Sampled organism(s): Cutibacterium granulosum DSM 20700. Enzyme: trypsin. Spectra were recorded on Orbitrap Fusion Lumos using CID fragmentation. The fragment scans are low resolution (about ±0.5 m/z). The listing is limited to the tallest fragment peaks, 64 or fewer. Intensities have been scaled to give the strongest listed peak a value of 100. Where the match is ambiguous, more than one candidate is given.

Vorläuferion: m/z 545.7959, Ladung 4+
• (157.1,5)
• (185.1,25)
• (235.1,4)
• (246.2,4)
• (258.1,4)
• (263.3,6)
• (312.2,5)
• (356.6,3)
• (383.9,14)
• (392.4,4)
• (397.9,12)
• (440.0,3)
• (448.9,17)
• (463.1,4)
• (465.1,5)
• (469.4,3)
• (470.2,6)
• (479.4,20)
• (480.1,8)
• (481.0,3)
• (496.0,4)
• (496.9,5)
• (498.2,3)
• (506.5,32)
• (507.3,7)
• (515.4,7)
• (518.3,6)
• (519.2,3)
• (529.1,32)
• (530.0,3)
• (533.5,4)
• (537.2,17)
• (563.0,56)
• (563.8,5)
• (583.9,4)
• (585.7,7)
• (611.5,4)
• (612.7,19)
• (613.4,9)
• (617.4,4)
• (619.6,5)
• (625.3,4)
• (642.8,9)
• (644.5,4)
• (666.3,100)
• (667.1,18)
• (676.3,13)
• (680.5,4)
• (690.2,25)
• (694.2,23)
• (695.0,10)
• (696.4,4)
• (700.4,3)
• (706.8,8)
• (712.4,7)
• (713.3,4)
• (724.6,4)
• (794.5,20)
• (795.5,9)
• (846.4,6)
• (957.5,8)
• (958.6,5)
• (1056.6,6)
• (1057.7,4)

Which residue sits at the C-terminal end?
R, that is, arginine.

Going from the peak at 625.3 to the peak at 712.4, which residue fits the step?
The spacing of 87.1 matches serine (S), whose residue mass is 87.0.

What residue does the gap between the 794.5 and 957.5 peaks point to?
Between the peaks lies a gap of 163.0, matching tyrosine (Y), for which the residue mass is 163.1.

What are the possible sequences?
LAQRPEVYVLDLASGQQHR [confident, 99%]

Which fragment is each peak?
y(2)	312.2
y(5)	625.3
y(6)	712.4
y(8)(2+)	448.9
y(9)(2+)	506.5
y(10)(2+)	563.0
y(11)(2+)	612.7
y(12)(2+)	694.2
y(17)(3+)	666.3
b(2)	185.1
b(4)	469.4
b(7)	794.5
b(7)(2+)	397.9
b(8)	957.5
b(8)(2+)	479.4
b(9)	1056.6
b(9)(2+)	529.1
b(11)(2+)	642.8
y(6) isotope	713.3
b(7) isotope	795.5
b(8) isotope	958.6
b(9) isotope	1057.7

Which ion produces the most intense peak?
Ion y(17)(3+) is the peak at m/z 666.3: the last 17 residues (QRPEVYVLDLASGQQHR), charge 3+.

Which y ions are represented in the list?
y2, y5, y6, y8, y9, y10, y11, y12 and y17.